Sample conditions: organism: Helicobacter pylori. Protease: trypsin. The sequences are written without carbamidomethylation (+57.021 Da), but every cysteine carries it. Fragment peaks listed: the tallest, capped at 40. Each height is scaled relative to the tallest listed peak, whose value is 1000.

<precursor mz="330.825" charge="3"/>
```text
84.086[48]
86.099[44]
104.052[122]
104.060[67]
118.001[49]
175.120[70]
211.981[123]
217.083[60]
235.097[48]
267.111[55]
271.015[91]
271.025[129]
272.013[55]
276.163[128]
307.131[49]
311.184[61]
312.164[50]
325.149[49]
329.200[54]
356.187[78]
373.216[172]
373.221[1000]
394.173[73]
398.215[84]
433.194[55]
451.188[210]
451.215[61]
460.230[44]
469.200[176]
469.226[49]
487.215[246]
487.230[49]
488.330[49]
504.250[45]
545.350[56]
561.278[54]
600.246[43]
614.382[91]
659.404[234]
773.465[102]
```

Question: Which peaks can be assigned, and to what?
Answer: y_1 +R (175.120) | y_2 +T (276.163) | y_3 +P (373.221) | y_5 +GM (561.278) | b_6 (487.215) | y_3-NH3 (356.187) | y_4-NH3 (487.230) | b_6-H2O (469.200) | b_7-H2O (600.246) | parent-NH3^3 (325.149) | imm(M) (104.052)

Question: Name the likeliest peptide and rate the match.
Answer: SGPSTGMPTR
Estimated confidence: 98%

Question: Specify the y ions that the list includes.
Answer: y1, y2, y3 and y5.

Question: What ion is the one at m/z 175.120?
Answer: That's y_1 at m/z 175.120, in other words the last residue (R), charge 1+.

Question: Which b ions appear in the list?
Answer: b6.